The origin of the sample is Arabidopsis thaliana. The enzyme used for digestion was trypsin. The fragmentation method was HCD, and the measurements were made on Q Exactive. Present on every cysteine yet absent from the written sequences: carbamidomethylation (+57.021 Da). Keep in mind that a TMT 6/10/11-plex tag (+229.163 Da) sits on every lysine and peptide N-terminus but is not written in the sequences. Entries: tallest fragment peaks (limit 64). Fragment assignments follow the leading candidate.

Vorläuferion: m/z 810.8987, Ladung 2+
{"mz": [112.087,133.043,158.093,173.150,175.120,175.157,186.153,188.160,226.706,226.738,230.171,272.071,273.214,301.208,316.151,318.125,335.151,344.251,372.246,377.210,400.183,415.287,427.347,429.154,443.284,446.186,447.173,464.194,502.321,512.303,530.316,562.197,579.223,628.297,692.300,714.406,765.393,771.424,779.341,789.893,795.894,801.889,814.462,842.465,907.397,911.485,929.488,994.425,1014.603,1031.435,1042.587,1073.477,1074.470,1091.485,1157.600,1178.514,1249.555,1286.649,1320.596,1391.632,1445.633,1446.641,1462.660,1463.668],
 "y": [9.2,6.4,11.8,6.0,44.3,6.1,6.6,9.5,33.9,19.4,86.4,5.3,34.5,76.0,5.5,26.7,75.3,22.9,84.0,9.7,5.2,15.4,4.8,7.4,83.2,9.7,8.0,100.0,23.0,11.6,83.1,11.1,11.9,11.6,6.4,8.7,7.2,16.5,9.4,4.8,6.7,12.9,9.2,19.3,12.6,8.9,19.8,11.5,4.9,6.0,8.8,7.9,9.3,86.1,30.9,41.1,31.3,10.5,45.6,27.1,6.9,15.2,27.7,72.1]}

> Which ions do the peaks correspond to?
[(112.087, "imm R-17"), (133.043, "imm C(cam)"), (158.093, "y1-17"), (175.120, "y1"), (230.171, "intact tag"), (273.214, "a1"), (301.208, "b1"), (316.151, "internal SLD"), (318.125, "y2-17"), (335.151, "y2"), (344.251, "a2"), (372.246, "b2"), (400.183, "internal PSGAS"), (415.287, "a3"), (443.284, "b3"), (446.186, "y3-18"), (447.173, "y3-17"), (464.194, "y3"), (502.321, "a4"), (512.303, "b4-18"), (530.316, "b4"), (562.197, "y4-17"), (579.223, "y4"), (692.300, "y5"), (714.406, "b6"), (771.424, "b7"), (779.341, "y6"), (801.889, "precursor-18^2+"), (814.462, "a8"), (842.465, "b8"), (907.397, "y8"), (911.485, "b9-18"), (929.488, "b9"), (994.425, "y9"), (1042.587, "b10"), (1073.477, "y10-18"), (1074.470, "y10-18 isotope"), (1091.485, "y10"), (1157.600, "b11"), (1178.514, "y11"), (1249.555, "y12"), (1286.649, "b12"), (1320.596, "y13")]

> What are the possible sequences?
#1 AAASPSGASLDECR, high

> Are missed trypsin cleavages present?
Missed sites: 0.